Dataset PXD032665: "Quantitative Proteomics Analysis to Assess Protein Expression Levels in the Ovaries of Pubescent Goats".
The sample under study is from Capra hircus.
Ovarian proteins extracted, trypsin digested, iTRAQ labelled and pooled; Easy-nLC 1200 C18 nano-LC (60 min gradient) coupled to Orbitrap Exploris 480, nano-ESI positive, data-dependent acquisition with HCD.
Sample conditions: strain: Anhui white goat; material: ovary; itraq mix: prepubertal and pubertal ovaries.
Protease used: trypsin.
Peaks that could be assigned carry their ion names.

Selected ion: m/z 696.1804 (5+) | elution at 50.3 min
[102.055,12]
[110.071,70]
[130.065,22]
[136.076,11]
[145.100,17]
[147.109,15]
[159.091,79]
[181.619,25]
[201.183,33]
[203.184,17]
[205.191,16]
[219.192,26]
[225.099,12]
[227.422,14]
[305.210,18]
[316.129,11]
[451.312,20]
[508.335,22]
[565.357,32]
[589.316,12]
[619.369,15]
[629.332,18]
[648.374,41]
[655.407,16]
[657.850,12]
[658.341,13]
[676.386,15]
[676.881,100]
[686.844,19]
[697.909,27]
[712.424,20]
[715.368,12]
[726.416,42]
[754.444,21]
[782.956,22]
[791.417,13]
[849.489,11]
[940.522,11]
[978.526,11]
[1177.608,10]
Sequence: no peptide assigned
Precursor neutral mass: 3475.866 Da